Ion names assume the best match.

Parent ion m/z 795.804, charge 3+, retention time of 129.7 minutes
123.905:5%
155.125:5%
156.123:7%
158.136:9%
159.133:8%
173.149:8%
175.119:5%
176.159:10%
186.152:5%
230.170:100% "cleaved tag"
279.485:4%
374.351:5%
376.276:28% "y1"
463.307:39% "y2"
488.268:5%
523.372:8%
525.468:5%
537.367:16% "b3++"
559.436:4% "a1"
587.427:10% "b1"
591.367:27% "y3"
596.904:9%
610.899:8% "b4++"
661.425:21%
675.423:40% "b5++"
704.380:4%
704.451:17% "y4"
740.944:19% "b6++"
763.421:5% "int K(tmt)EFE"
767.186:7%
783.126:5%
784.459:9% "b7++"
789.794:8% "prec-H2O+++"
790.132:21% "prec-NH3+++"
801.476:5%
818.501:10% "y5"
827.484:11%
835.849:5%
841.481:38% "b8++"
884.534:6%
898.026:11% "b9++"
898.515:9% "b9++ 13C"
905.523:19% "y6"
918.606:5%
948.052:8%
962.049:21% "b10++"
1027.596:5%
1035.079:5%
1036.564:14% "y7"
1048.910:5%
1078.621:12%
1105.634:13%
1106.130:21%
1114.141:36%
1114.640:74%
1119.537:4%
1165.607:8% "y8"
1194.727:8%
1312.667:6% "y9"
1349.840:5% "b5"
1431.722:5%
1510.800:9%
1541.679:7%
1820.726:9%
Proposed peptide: (tmt)-K(tmt)K(tmt)EFEMSNLQSK(tmt)
Probability correct: 99%
Modified residues: a TMT 6/10/11-plex tag on the N-terminus, a TMT 6/10/11-plex tag on K1, a TMT 6/10/11-plex tag on K2 and a TMT 6/10/11-plex tag on K12; Calculated mass: 2384.3909 Da; Cleavages seen: 10 of 11; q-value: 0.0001

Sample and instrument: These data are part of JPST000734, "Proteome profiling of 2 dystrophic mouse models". Source organism: Mus musculus. Experimental condition: strain: C57BL/6 background; material: tibialis anterior muscle; health: mixed: healthy and Duchenne muscular dystrophy models; time: 16 weeks of age; multiplexed genotypes: wild type, mdx, mdx52 (3 mice each). Digestion was done with trypsin. Fragment spectra were generated by HCD and measured on Q Exactive.